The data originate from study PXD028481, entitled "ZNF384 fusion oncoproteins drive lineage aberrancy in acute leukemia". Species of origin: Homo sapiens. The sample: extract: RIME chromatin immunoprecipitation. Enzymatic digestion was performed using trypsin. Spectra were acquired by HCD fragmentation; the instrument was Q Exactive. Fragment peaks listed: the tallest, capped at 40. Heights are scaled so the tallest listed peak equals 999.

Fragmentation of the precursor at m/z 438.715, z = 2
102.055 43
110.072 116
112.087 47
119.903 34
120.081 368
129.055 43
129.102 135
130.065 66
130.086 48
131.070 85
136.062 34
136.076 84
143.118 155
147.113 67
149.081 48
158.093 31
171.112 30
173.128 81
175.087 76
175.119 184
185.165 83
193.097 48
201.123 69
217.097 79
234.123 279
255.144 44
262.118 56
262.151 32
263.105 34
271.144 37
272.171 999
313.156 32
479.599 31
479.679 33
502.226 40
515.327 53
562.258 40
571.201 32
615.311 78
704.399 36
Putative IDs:
  NFLDDPR [highly likely, 95%]
Modified residues: none
Formula: C38H57N11O13
Calculated monoisotopic mass: 875.4137 Da
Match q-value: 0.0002
Taxon: Homo sapiens
Measured neutral mass: 875.415 Da
Residues whose order the peaks leave open: N1-F2
Peak labels: 175.119: y1, 272.171: y2, 502.226: y4, 615.311: y5, 262.118: b2, 158.093: y1-NH3, 255.144: y2-NH3, 234.123: a2, 112.087: imm R-NH3, 120.081: imm F